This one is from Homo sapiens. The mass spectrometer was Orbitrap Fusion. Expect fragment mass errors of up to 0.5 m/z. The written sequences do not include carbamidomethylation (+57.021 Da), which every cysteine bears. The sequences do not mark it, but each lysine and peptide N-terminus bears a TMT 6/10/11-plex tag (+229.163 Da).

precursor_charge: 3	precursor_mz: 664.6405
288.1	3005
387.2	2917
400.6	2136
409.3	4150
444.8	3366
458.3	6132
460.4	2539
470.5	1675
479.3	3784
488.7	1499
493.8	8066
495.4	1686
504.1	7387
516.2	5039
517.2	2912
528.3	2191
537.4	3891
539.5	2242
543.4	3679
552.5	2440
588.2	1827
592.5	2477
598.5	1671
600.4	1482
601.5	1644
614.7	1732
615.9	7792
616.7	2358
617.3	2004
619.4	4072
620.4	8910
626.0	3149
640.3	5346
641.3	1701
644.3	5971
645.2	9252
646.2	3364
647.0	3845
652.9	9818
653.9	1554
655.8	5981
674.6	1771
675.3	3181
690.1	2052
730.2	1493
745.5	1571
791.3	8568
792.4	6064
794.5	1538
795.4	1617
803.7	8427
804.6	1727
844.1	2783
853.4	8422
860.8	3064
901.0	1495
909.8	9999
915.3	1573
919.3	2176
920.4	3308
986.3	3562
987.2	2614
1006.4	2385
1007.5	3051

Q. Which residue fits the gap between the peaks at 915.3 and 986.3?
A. The separation is 71.0, consistent with alanine (A) at residue mass 71.0.

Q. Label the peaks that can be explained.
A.
y2: 288.1
y3: 387.2
y4: 516.2
y5: 644.3
y6: 791.3
y7: 919.3
y7++: 460.4
y8: 1006.4
y8++: 504.1
y9++: 539.5
b6: 915.3
b7: 986.3
b7++: 493.8
b8++: 537.4
b9++: 601.5
b10++: 674.6
b14++: 909.8
b4-H3PO4: 645.2
b7-H3PO4++: 444.8
b8-H2O++: 528.3
b9-H3PO4++: 552.5
b11-H3PO4++: 690.1
b12++ or b13-H3PO4++: 803.7
b4-H3PO4 iso1: 646.2
b7 iso1: 987.2

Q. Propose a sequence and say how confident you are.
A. AM[Oxidation]S[Phospho]QDGASQFQEVIR [99%]

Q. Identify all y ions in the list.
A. y2, y3, y4, y5, y6, y7, y8 and y9.

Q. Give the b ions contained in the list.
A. b6, b7, b8, b9, b10 and b14.

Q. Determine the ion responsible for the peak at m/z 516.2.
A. m/z 516.2: y4, the last 4 residues (EVIR), charge 1+.

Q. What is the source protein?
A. UTP--glucose-1-phosphate uridylyltransferase (UGP2, Q16851), residues 11 to 25.